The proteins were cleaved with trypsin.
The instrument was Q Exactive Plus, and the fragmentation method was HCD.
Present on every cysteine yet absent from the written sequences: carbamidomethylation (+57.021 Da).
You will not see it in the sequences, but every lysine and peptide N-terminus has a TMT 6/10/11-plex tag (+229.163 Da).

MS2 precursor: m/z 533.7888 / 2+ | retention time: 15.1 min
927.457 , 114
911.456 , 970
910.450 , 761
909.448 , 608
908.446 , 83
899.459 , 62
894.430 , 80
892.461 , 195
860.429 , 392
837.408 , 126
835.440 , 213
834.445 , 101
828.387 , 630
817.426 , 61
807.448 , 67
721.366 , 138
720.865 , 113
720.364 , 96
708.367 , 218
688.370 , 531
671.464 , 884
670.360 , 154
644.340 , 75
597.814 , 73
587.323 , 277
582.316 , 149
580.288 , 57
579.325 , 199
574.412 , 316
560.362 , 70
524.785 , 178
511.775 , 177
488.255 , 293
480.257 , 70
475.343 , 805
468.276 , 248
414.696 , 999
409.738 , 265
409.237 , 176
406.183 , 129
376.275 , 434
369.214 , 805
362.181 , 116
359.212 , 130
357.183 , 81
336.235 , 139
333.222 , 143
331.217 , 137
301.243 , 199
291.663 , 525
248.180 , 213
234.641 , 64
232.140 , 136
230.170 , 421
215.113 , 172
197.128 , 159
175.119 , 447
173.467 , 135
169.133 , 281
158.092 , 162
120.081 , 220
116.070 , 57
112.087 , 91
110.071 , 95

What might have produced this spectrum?
EEVTFGR 0.99

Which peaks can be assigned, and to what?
{"y1 +R": 175.119, "y2 +G": 232.140, "y4 +TF": 480.257, "y5 +V": 579.325, "y6 +E": 708.367, "b1 +E": 359.212, "b2 +E": 488.255, "b3 +V": 587.323, "b4 +T": 688.370, "b5 +F": 835.440, "b6 +G": 892.461, "y1-NH3": 158.092, "y2-NH3": 215.113, "y3-NH3": 362.181, "b4-H2O": 670.360, "b5-H2O": 817.426, "a1": 331.217, "a5": 807.448, "parent-H2O²⁺": 524.785, "immonium R-NH3": 112.087, "immonium F": 120.081, "whole tag": 230.170}

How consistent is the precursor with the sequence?
Referenced to the computed m/z of 533.7902, the error is -2.5 ppm.

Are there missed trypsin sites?
No, none.

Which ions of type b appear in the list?
b1, b2, b3, b4, b5 and b6.

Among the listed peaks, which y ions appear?
y1, y2, y4, y5 and y6.